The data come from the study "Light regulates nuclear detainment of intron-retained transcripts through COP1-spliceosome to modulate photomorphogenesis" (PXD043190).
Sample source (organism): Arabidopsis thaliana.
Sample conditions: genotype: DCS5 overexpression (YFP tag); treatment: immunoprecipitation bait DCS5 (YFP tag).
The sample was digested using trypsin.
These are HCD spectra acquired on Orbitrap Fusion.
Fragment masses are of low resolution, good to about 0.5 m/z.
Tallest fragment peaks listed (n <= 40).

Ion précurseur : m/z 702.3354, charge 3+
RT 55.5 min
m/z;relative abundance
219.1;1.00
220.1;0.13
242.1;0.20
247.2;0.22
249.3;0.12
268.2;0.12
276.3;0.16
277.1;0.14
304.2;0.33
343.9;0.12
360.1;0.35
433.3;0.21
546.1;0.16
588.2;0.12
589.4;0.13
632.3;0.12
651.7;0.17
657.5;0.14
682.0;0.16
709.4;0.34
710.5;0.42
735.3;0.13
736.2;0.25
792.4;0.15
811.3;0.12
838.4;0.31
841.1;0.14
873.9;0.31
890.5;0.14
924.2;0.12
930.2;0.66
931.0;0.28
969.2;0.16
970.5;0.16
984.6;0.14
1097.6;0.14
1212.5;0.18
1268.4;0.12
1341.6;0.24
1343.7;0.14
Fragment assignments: 304.2 y2 +ER | 433.3 y3 +E | 709.4 y5 +YI | 838.4 y6 +E | 1097.6 y8 +QM | 1212.5 y9 +D | 1341.6 y10 +E | 735.3 y11++ +K | 873.9 y13++ +YL | 930.2 y14++ +L | 247.2 b2 +M(ox)V | 360.1 b3 +L | 970.5 y15-H2O++ | 219.1 a2
Top hit: M(ox)VLYLKEDQMEYIEER, probability 0.50; M(ox)VLYLKEDQMEYLEER, probability 0.50
The sequence fits with Ile and with Leu.